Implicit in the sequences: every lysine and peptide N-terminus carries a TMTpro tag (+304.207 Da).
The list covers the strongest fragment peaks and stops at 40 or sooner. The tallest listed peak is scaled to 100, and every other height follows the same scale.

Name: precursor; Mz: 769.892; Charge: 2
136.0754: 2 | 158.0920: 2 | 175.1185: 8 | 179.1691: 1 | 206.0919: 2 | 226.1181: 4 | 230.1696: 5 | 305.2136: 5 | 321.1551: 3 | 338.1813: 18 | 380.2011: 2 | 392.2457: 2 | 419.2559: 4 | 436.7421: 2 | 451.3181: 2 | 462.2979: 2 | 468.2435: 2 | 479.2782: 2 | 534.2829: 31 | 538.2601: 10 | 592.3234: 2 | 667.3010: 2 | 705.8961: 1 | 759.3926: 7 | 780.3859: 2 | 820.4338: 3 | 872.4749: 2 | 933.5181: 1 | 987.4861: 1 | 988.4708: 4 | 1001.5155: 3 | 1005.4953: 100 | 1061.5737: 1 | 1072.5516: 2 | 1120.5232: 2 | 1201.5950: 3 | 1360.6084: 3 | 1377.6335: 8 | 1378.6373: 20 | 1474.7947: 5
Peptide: NDPQLEAEYR, probability 99%
Molecular formula: C60[13C]7H104N16[15N]2O23; Monoisotopic mass: 1537.7697 Da; Intensity explained: 77%; Backbone bonds with an ion: 8 of 9; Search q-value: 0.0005; Source protein: Periplakin (Ppl, Q9R269); Residues: 1060-1069; Protein's organism: Mus musculus; Measured neutral mass: 1537.769 Da; Stretches of unproven order: P3-Q4
Labelled peaks:
  1005.4953 y8
  534.2829 b2
  338.1813 y2
  538.2601 y4
  175.1185 y1
  759.3926 b4
  305.2136 whole tag
  419.2559 b1
  226.1181 internal PQ
  988.4708 y8-NH3
  1001.5155 b6
  321.1551 y2-NH3
  1201.5950 b8
  468.2435 internal PQLE
  136.0754 imm(Y)
  872.4749 b5
  1120.5232 y9
  158.0920 y1-NH3
  667.3010 y5
  780.3859 y6
  1072.5516 b7
  987.4861 y8-H2O

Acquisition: This one is from Mus musculus. Sample details: strain: C57BL/6J; genotype: wild type; mixed in run: ages 6, 15, 24 and 30 months. For digestion, trypsin was used. Spectra from Orbitrap Fusion Lumos.